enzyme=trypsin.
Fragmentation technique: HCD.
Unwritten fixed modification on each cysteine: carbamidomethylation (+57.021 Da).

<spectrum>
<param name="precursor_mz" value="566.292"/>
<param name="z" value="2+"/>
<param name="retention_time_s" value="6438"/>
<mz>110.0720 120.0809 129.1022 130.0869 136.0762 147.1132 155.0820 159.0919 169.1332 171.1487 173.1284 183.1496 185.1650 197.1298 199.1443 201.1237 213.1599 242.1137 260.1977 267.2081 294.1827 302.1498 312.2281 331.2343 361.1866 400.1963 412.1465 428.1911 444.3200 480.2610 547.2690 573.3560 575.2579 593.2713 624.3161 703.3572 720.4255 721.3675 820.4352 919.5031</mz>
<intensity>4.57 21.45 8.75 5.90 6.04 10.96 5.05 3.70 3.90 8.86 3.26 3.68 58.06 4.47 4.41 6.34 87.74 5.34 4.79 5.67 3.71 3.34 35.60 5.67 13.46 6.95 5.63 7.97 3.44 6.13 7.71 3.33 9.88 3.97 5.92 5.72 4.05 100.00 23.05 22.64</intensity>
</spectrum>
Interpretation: (-17.03)-QANDFEIALK (90%)
Modified residues: cyclisation to pyroglutamate on the N-terminus; Molecular formula: C51H78N12O17; Theoretical neutral mass: 1130.5608 Da; Cleavages seen: 6 of 9; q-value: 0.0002; Precursor neutral mass: 1130.569 Da
Marked peaks:
immonium F: 120.0809
y1-H2O: 129.1022
y1-NH3: 130.0869
y1: 147.1132
a2: 155.0820
y2: 260.1977
y3: 331.2343
b4: 412.1465
y4: 444.3200
y5: 573.3560
y6: 720.4255